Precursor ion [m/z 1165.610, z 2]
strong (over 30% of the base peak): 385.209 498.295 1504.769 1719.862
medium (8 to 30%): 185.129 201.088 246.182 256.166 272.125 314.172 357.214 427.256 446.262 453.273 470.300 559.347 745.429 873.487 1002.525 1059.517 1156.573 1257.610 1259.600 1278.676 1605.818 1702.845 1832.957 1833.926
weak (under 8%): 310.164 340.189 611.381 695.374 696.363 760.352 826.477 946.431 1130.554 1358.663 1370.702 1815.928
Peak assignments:
b2	185.129
AE internal	201.088
y2	246.182
b3	256.166
AAE internal	272.125
AEI internal	314.172
PEL internal	340.189
y3-18	357.214
b4	385.209
AEIL internal	427.256
y4	446.262
a5	470.300
b5	498.295
y5	559.347
b6	611.381
y6	745.429
PELYEQ internal	760.352
b8	826.477
y7	873.487
y8	1002.525
y10	1278.676
y12	1504.769
y13	1605.818
y14-17	1702.845
y14	1719.862
y15-17	1815.928
y15	1832.957
Putative peptide: IAAEILNTPELYEQWLAEVK
Chance of being right: 99%
PTMs: none
Elemental formula: C108H168N24O33
Backbone bonds with an ion: 14 of 19
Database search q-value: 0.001
Observed mass: 2329.205 Da

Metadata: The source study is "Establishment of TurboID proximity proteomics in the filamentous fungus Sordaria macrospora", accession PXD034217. Species of origin: Sordaria macrospora. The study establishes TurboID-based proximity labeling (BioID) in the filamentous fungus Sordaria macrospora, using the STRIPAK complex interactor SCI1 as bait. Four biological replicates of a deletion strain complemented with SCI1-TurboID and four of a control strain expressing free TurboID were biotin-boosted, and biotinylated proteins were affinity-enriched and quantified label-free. Experimental condition: material: mycelium; medium: Sordaria Westergaard's medium with 50 nM biotin and 40 mg/L arginine; time: 4 days growth; treatment: biotin boost 10 µM, 30 min; extract: biotin affinity purification (Strep-Tactin). Protein digestion was performed with trypsin. Note that the instrument was Q Exactive HF. The peak lists were processed by MaxQuant, which moves fragments of known charge to their 1+ m/z.